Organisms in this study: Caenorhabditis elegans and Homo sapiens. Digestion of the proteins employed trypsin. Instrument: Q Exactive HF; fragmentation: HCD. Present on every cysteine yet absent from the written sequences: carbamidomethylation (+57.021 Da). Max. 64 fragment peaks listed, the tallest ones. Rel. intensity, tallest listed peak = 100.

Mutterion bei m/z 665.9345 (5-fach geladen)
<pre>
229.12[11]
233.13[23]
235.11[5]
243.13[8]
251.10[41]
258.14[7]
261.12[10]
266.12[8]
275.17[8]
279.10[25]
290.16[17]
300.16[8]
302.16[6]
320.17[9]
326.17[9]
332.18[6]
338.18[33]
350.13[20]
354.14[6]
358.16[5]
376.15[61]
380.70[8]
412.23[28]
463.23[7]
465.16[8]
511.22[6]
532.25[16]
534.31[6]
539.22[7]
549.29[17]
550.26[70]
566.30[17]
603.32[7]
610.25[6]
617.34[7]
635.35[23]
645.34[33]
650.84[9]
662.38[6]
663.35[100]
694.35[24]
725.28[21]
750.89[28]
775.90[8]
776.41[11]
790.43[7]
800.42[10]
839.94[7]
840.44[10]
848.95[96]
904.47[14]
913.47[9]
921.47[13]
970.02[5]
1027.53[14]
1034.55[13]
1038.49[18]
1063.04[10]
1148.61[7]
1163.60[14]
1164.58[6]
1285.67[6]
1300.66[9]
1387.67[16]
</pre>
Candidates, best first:
  HSLPDLPYDYADLEPVISHEIMQLHHQK - secure
Modified residues: none | Elemental formula: C150H225N39O45S | Calculated mass: 3324.6237 Da | Mass error: +3.7 ppm | Intensity explained: 90% | Bonds covered: 21 of 27 | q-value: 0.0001 | From protein: Superoxide dismutase [Mn] 1, mitochondrial (sod-2, P31161) | Protein positions: 26-53 | Organism: Caenorhabditis elegans | Order taken from the database: H1-L3, P4-D5, Y8-D9, Q23-L24, Q27-K28
Ions assigned:
m/z 229.12: internal DL
m/z 233.13: internal PY-CO
m/z 235.11: internal YA
m/z 243.13: internal LE
m/z 251.10: internal YD-CO
m/z 258.14: y2-NH3
m/z 261.12: internal PY
m/z 266.12: internal HQ
m/z 275.17: y2
m/z 279.10: internal YD
m/z 300.16: internal ADL
m/z 320.17: b3-H2O
m/z 326.17: internal LPD
m/z 332.18: b6 2+
m/z 338.18: b3
m/z 350.13: internal DYA
m/z 354.14: internal SHE
m/z 358.16: internal DLE
m/z 376.15: internal PYD
m/z 380.70: b7 2+
m/z 412.23: y3
m/z 465.16: internal DYAD
m/z 532.25: b5-H2O
m/z 534.31: internal PVISH
m/z 539.22: internal PYDY
m/z 549.29: y4
m/z 550.26: b5
m/z 566.30: y14 3+
m/z 610.25: internal PYDYA
m/z 635.35: a6
m/z 645.34: b6-H2O
m/z 650.84: y10 2+
m/z 663.35: b6
m/z 694.35: y11 2+
m/z 725.28: internal PYDYAD
m/z 750.89: y12 2+
m/z 790.43: y6
m/z 800.42: y13 2+
m/z 839.94: y14-H2O 2+
m/z 840.44: y14-NH3 2+
m/z 848.95: y14 2+
m/z 904.47: y15-H2O 2+
m/z 913.47: y15 2+
m/z 921.47: y7
m/z 970.02: y16 2+
m/z 1027.53: y17 2+
m/z 1034.55: y8
m/z 1038.49: b9
m/z 1063.04: y18 2+
m/z 1163.60: y9
m/z 1300.66: y10